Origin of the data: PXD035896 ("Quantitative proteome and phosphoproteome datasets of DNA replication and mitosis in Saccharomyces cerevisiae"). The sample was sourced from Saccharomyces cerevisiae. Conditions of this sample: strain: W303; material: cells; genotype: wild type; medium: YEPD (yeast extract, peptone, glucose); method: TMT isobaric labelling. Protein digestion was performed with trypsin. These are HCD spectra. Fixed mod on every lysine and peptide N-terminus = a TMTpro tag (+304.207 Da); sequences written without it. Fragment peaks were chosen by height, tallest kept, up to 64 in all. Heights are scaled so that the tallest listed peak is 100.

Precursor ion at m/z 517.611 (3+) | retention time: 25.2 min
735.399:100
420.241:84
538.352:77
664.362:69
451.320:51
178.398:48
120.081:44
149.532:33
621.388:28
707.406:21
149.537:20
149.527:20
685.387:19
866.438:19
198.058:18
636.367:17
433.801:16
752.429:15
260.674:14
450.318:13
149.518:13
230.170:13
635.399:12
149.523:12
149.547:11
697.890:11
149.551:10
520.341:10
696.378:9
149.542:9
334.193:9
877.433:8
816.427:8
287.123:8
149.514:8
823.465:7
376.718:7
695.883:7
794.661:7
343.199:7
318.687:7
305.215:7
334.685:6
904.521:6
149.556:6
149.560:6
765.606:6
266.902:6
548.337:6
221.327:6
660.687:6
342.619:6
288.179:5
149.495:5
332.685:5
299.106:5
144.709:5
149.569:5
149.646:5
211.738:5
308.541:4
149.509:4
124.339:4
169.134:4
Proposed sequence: DPFAMM(+15.99)SK [firm]
Mods: oxidation on M6
Chemical formula: C56[13C]14H113N11[15N]4O19S2
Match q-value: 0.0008
Source protein: Protein translocation protein SEC63 (SEC63, P14906)
Location: 486-493
Organism: Saccharomyces cerevisiae
Observed mass: 1549.811 Da
Order not shown by the fragments: P2-F3
Annotated peaks:
451.320 → y1
538.352 → y2
685.387 → y3
343.199 → y3²⁺
816.427 → y4
420.241 → b1
664.362 → b3
735.399 → b4
866.438 → b5
520.341 → y2-H2O
260.674 → y2-H2O²⁺
621.388 → y3-CH4SO
334.193 → y3-H2O²⁺
334.685 → y3-NH3²⁺
752.429 → y4-CH4SO
823.465 → y5-CH4SO
636.367 → a3
707.406 → a4
120.081 → imm F
305.215 → tag ion